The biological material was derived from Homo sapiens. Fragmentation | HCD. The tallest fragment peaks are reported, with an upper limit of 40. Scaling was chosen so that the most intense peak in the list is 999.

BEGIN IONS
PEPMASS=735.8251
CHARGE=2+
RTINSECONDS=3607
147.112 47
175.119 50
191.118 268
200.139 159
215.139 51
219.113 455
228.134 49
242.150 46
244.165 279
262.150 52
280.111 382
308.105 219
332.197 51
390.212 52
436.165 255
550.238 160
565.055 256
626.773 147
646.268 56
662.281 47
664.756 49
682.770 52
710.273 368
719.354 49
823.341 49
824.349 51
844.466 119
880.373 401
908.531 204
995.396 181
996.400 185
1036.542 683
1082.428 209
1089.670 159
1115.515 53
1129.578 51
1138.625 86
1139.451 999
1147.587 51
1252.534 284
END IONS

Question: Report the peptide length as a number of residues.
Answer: Residue count: 13.

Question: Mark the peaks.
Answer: y1+ +R (175.119) | y2+ +S (262.150) | y3+ +Q (390.212) | y4+ +C[Carbamidomethyl] (550.238) | y5+ +C[Carbamidomethyl] (710.273) | y6+ +L (823.341) | y7+ +G (880.373) | y8+ +D (995.396) | y9+ +S (1082.428) | y10+ +G (1139.451) | y11+ +I (1252.534) | y11++ (626.773) | y12++ +A (662.281) | b2+ +FA (219.113) | b3+ +I (332.197) | a2+ (191.118) | int(AIG) (242.150) | y6+ iso1 (824.349) | y8+ iso1 (996.400)

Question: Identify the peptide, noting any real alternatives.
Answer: FAIGSDGLC[Carbamidomethyl]C[Carbamidomethyl]QSR, 0.99

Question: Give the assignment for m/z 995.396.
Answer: m/z 995.396 corresponds to y8+, i.e. the last 8 residues (DGLCCQSR), charge 1+.

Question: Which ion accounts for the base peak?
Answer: The signal at m/z 1139.451 is annotated y10+: the last 10 residues (GSDGLCCQSR), charge 1+.